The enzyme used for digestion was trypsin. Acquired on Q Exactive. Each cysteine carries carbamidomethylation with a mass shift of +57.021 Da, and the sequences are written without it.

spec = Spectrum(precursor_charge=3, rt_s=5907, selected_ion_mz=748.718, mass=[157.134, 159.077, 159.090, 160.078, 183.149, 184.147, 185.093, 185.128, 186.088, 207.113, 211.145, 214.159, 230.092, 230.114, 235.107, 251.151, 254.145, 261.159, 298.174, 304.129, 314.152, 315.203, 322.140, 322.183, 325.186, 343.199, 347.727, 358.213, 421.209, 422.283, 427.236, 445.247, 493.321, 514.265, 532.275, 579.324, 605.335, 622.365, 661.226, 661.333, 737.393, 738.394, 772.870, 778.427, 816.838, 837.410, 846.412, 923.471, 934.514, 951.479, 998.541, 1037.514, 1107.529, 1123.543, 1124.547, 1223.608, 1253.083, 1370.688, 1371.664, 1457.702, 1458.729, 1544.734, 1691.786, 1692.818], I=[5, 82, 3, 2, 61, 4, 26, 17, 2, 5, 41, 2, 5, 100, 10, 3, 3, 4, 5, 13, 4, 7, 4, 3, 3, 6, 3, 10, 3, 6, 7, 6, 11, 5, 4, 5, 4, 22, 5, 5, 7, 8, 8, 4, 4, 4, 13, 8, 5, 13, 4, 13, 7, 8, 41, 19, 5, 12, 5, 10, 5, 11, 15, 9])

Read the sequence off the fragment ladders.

The precursor at m/z 748.718, charge 3+, has a neutral mass of 2243.132 Da.

y ladder as read from the C-terminus, with water plus a proton (19.018) as the base:
y1 185.128: +166.110 = R(+10.01)
y ion 422.283: +237.155 = an unresolved gap
y ion 493.321: +71.038 = A
y ion 622.365: +129.044 = E
y ion 737.393: +115.028 = D
y ion 923.471: +186.078 = W
y ion 1037.514: +114.043 = N
y ion 1124.547: +87.033 = S
y ion 1223.608: +99.061 = V
y ion 1370.688: +147.080 = F
y ion 1457.702: +87.014 = S
y ion 1544.734: +87.032 = S
Mass difference, last y ion to MH+: 699.41 = an unresolved gap

Starting from a proton (1.007), the b series reads from the N-terminus:
b2 159.077: +158.070 = a gap that may be A + S, or G + T (this step gives no order)
b3 230.114: +71.037 = A
b4 343.199: +113.085 = L/I

From b 343.199, y 1544.734 and the neutral mass: 357.21 = an unresolved gap

Together the steps give [gap 158.070]AL[gap 357.21]SSFVSNWDEA[gap 237.155]R[Label:13C(6)15N(4)], with each open stretch written as its mass. L is written for L/I.

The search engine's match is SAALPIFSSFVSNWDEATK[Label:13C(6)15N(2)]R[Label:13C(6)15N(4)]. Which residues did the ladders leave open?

158.070 = SA (calculated 158.069)
357.21 = PIF (calculated 357.205)
237.155 = TK[Label:13C(6)15N(2)] (calculated 237.157)
Total: 2243.134 Da calculated, 2243.132 Da from the precursor.

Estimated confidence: confident, 99%
Peak labels: 159.077 = b_2, 159.090 = immonium W, 183.149 = LP-CO internal, 185.128 = y_1, 207.113 = FS-CO internal, 211.145 = LP internal, 230.114 = b_3, 235.107 = FS internal, 261.159 = IF internal, 304.129 = FSS-H2O internal, 315.203 = a_4, 322.140 = FSS internal, 325.186 = b_4-H2O, 343.199 = b_4, 358.213 = PIF internal, 421.209 = SSFV internal, 422.283 = y_3, 445.247 = PIFS internal, 493.321 = y_4, 532.275 = PIFSS internal, 605.335 = y_5-NH3, 622.365 = y_5, 737.393 = y_6, 772.870 = y_13++, 837.410 = y_14-H2O++, 846.412 = y_14++, 923.471 = y_7, 951.479 = y_16++, 1037.514 = y_8, 1107.529 = y_9-NH3, 1124.547 = y_9, 1223.608 = y_10, 1370.688 = y_11, 1457.702 = y_12, 1544.734 = y_13